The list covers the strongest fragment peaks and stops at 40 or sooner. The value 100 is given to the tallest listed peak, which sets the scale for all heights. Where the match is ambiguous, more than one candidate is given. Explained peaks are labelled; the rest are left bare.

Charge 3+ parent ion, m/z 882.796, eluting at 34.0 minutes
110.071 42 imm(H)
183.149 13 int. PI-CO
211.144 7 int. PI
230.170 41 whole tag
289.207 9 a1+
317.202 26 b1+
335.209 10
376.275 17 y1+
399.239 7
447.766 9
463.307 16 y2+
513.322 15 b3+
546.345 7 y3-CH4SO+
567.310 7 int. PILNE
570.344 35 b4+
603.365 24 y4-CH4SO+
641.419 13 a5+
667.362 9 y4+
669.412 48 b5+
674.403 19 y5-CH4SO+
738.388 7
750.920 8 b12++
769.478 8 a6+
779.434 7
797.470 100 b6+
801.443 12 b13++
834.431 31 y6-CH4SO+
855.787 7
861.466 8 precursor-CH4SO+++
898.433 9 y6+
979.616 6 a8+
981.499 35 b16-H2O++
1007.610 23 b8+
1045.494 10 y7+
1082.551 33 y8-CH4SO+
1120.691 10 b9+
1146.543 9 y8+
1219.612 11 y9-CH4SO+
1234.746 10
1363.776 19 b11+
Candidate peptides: {"[+229.1629]-SPVGVQPILNEHTFC[+57.0215]AGM[+15.9949]SK[+229.1629]": "firm, 99%"}
Modified residues: a TMT 6/10/11-plex tag on the N-terminus, carbamidomethylation on C15, oxidation on M18 and a TMT 6/10/11-plex tag on K20
Calculated monoisotopic mass: 2645.3711 Da
Bonds covered: 14 of 19
Organism: Homo sapiens
Observed mass: 2645.366 Da

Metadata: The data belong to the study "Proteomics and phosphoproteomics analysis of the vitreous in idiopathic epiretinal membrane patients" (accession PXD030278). The material is from Homo sapiens. The sample: material: vitreous humor. Protease used: trypsin. Fragmentation by HCD; spectra measured on Orbitrap Exploris 480.